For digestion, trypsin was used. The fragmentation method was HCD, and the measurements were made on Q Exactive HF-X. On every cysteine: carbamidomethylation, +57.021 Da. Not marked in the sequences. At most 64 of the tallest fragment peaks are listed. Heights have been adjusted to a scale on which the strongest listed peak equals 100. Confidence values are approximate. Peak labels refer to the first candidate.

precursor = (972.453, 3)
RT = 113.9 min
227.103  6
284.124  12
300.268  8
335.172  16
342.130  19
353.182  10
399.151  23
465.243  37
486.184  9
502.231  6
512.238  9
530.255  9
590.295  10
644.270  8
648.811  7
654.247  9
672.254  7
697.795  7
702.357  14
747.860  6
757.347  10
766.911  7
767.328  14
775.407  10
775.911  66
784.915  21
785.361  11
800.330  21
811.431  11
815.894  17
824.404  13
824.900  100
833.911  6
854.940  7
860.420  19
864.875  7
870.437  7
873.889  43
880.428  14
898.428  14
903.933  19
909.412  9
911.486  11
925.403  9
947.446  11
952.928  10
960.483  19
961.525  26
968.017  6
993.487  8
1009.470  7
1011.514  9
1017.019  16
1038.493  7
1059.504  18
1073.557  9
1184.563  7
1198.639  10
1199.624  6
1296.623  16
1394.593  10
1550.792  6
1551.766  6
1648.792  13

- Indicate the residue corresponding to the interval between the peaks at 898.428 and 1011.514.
  It works out to 113.086, which fits leucine or isoleucine (L/I) (residue mass 113.084).

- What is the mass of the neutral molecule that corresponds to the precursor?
  The value is 2914.337 Da, the product of (m/z − 1.00728) and 3.

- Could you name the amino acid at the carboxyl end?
  K, that is, lysine.

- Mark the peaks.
  int. PE at 227.103, b_3 at 284.124, int. PED at 342.130, int. PGPT at 353.182, b_4 at 399.151, y_4 at 465.243, b_5 at 486.184, int. DSWL at 502.231, y_9(2+) at 530.255, y_12-98(2+) at 648.811, b_6-18 at 654.247, y_12(2+) at 697.795, y_7-98 at 702.357, y_14-98(2+) at 747.860, b_7-18 at 767.328, y_7 at 800.330, y_16-98(2+) at 824.900, y_17-98(2+) at 860.420, y_16-18(2+) at 864.875, a_8 at 870.437, y_16(2+) at 873.889, b_8-18 at 880.428, b_8 at 898.428, y_18-98(2+) at 903.933, y_17(2+) at 909.412, y_18(2+) at 952.928, y_19-98(2+) at 960.483, y_9-98 at 961.525, y_19(2+) at 1009.470, b_9 at 1011.514, y_20-98(2+) at 1017.019, y_9 at 1059.504, y_21-98(2+) at 1073.557, y_12-98 at 1296.623, y_12 at 1394.593, y_16-98 at 1648.792

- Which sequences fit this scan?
  GPEDSWLLLSAPGPTPAS[Phospho]PR[Label:13C(6)]PAS[Phospho]PCGK[Label:2H(4)], probability 0.99

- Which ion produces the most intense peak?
  The peak at m/z 824.900 comes from y_16-98(2+), that is, the last 16 residues (PGPTPASPRPASPCGK), charge 2+ after loss of phosphoric acid.

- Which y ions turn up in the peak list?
  y4, y7, y9, y12, y16, y17, y18 and y19.

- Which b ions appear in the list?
  b3, b4, b5, b8 and b9.

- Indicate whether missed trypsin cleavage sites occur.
  It has none.